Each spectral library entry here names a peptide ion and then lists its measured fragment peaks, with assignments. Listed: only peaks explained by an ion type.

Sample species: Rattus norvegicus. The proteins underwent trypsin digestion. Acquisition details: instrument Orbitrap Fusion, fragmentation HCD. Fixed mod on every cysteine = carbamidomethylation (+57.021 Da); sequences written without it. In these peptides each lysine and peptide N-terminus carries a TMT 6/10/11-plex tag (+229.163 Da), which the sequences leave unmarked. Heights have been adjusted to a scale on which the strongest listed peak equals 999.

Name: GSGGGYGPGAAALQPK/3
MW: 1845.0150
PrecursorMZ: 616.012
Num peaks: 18
136.075 98 Imm-Y
155.081 50 int. GP
212.103 63 int. GPG
226.118 56 int. QP
230.170 523 intact tag
287.191 55 b1
376.276 247 y1
455.318 73 y2-H2O
473.328 999 y2
545.288 170 b5
583.377 31 y3-H2O
584.361 178 y3-NH3
680.356 94 a6
708.351 180 b6
765.373 455 b7
919.446 85 b9
990.483 39 b10
1061.520 41 b11
P(correct): 99%

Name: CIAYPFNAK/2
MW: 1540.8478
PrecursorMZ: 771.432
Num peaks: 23
120.081 43 Imm-F
136.075 76 Imm-Y
217.133 89 int. PF-CO
230.170 999 intact tag
245.128 57 int. PF
359.172 112 int. PFN
362.206 525 a1
376.276 294 y1
390.201 934 b1
430.208 50 int. PFNA
447.313 174 y2
475.290 297 a2
503.285 565 b2
544.329 37 y3-NH3
546.327 117 a3
561.356 158 y3
574.322 764 b3
708.424 82 y4
709.391 155 a4
737.385 298 b4
805.477 441 y5
968.539 85 y6
1039.576 49 y7
P(correct): 99%

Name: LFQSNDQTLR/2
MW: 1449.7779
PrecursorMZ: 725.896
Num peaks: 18
120.081 156 Imm-F
158.092 111 y1-NH3
175.119 386 y1
230.170 999 intact tag
271.176 62 y2-NH3
276.134 96 int. FQ
288.203 70 y2
315.259 222 a1
317.109 56 int. SND
343.254 317 b1
462.328 51 a2
490.322 219 b2
499.299 55 y4-H2O
500.282 49 y4-NH3
517.309 272 y4
618.380 132 b3
705.412 39 b4
934.481 98 b6
P(correct): 99%

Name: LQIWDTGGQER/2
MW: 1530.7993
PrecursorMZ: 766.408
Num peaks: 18
158.092 97 y1-NH3
159.091 97 Imm-W
175.119 304 y1
214.155 39 int. QI-CO
230.170 999 intact tag
242.150 66 int. QI
302.113 41 int. WD
315.259 258 a1
343.254 389 b1
443.318 78 a2
471.313 431 b2
546.262 47 y5
556.403 70 a3
584.397 140 b3
647.311 421 y6
762.340 35 y7
885.502 69 b5
948.417 44 y8
P(correct): 99%